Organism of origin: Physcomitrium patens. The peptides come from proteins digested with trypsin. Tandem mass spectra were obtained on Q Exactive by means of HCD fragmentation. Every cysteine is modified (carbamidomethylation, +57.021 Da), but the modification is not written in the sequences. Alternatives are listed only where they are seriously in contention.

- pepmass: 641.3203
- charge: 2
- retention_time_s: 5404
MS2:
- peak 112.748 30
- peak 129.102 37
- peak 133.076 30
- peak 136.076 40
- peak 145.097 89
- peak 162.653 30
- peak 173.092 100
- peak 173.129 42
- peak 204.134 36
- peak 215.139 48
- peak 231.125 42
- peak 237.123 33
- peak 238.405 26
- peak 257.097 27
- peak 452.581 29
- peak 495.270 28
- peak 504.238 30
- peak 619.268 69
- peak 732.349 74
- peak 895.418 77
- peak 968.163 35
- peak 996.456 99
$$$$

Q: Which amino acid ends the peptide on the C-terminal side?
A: K = lysine.

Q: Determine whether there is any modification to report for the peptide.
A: No modifications to list.

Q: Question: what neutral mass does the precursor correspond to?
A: From (m/z − 1.00728) × 2 we get 1280.626 Da.

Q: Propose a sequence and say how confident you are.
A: TAITYIDNADGK
Confidence: 0.99

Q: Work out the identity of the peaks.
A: 204.134 [y2+ +GK], 504.238 [y5+ +NAD], 619.268 [y6+ +D], 732.349 [y7+ +I], 895.418 [y8+ +Y], 996.456 [y9+ +T], 173.092 [b2+ +TA], 129.102 [y1-H2O+], 145.097 [a2+], 215.139 [int(IT)], 136.076 [immonium Y]

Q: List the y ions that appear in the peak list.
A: y2, y5, y6, y7, y8 and y9.